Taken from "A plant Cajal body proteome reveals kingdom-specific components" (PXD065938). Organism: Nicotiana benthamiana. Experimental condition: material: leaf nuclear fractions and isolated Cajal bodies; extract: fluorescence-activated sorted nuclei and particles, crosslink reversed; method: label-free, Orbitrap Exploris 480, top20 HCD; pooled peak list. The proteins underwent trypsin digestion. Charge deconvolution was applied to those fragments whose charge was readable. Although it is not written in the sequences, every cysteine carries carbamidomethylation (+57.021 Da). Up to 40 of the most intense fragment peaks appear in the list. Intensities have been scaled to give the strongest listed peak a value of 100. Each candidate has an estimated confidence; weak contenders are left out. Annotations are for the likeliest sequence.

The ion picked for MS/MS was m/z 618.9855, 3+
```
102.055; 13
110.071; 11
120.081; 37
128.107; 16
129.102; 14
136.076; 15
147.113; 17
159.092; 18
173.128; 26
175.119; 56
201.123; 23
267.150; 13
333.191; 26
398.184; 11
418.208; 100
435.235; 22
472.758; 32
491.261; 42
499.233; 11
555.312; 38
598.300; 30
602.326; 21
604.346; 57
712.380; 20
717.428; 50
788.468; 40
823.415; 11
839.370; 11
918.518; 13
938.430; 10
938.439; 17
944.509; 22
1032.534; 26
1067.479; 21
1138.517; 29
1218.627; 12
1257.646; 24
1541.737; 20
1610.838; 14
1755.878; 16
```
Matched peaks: {"y1 +K": 147.113, "y2 +W": 333.191, "y4 +SA": 491.261, "y5 +I": 604.346, "y6 +L": 717.428, "y7 +A": 788.468, "y9 +DE": 1032.534, "y11 +PQ": 1257.646, "y13 +HM[Oxidation]": 1541.737, "y15 +TI": 1755.878, "b2 +VT": 201.123, "b5 +IHM[Oxidation]": 598.300, "b7 +PQ": 823.415, "b8 +D": 938.439, "b9 +E": 1067.479, "b10 +A": 1138.517, "y1-H2O": 129.102, "a2": 173.128, "internal IHM[Oxidation]": 398.184, "internal TIHM[Oxidation]": 499.233, "immonium E": 102.055, "immonium H": 110.071, "immonium W": 159.092}
Best candidate: VTIHM[Oxidation]PQDEALISAWK
Confidence in the match: 50%
Also possible: VTIHM[Oxidation]PQDEALLSAWK, probability 50%
Leucine and isoleucine cannot be told apart here.
Observed mass: 1853.935 Da